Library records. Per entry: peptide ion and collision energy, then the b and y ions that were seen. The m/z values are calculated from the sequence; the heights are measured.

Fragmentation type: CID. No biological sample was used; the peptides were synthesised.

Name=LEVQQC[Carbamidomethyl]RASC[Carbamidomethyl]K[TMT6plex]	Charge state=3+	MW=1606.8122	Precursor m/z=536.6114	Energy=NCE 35
"mz","relative abundance","Ion"
"243.13","15","b2"
"268.66","1","y2^2+"
"312.17","2","y3^2+"
"342.20","4","b3"
"376.28","5","y1"
"425.74","7","y5^2+"
"457.73","5","b7^2+"
"470.26","3","b4"
"493.25","9","b8^2+"
"505.76","22","y6^2+"
"569.79","39","y7^2+"
"598.32","3","b5"
"616.78","2","b10^2+"
"623.34","4","y3"
"633.82","49","y8^2+"
"683.35","100","y9^2+"
"694.38","3","y4"
"747.87","9","y10^2+"
"758.35","2","b6"

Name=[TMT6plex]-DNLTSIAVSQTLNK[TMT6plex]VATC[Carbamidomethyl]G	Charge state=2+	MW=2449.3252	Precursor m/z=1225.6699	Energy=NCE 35
"mz","relative abundance","Ion"
"345.20","3","b1"
"459.24","11","b2"
"572.32","16","b3"
"673.37","18","b4"
"760.40","37","b5"
"845.97","13","y14^2+"
"864.48","12","y6"
"873.49","44","b6"
"940.01","2","y16^2+"
"944.53","73","b7"
"972.56","100","b14^2+"
"978.52","24","y7"
"996.55","2","y17^2+"
"1022.10","70","b15^2+"
"1043.59","71","b8"
"1053.57","5","y18^2+"
"1057.61","85","b16^2+"
"1091.61","17","y8"
"1108.14","39","b17^2+"
"1130.63","16","b9"
"1188.15","10","b18^2+"
"1192.66","23","y9"
"1258.68","8","b10"
"1320.71","14","y10"
"1359.73","9","b11"
"1407.75","74","y11"
"1472.82","7","b12"
"1506.81","29","y12"
"1577.85","54","y13"
"1586.86","8","b13"
"1690.94","8","y14"
"1777.97","15","y15"
"1879.02","10","y16"
"1944.12","2","b14"
"1992.10","2","y17"

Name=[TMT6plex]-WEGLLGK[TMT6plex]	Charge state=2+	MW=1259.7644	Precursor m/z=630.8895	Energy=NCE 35
"mz","relative abundance","Ion"
"376.28","13","y1"
"416.25","42","b1"
"433.30","62","y2"
"545.29","69","b2"
"546.38","61","y3"
"602.31","25","b3"
"659.47","12","y4"
"715.40","35","b4"
"716.49","100","y5"
"828.48","41","b5"
"845.53","60","y6"
"885.50","6","b6"

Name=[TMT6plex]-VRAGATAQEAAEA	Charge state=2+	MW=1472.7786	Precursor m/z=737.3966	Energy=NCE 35
"mz","relative abundance","Ion"
"329.24","2","b1"
"428.76","1","b7^2+"
"485.34","2","b2"
"492.79","6","b8^2+"
"557.31","55","b9^2+"
"592.83","72","b10^2+"
"628.35","46","b11^2+"
"684.44","6","b5"
"692.87","100","b12^2+"
"785.48","2","b6"
"856.52","5","b7"
"984.58","6","b8"
"1113.62","6","b9"
"1145.55","2","y12"
"1184.66","5","b10"
"1255.70","5","b11"

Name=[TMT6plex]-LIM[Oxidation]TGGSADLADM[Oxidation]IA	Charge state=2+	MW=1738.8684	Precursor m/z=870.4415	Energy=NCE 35
"mz","relative abundance","Ion"
"343.25","27","b1"
"350.17","13","y3"
"456.34","60","b2"
"465.20","27","y4"
"536.24","27","y5"
"603.37","67","b3"
"649.32","27","y6"
"704.42","47","b4"
"761.44","80","b5"
"764.35","53","y7"
"818.46","60","b6"
"835.39","100","y8"
"905.50","27","b7"
"922.42","7","y9"
"976.53","73","b8"
"979.44","20","y10"
"1036.46","13","y11"
"1091.56","47","b9"
"1137.51","20","y12"
"1204.64","93","b10"
"1275.68","93","b11"
"1284.54","13","y13"
"1390.71","20","b12"
"1397.63","7","y14"
"1537.74","13","b13"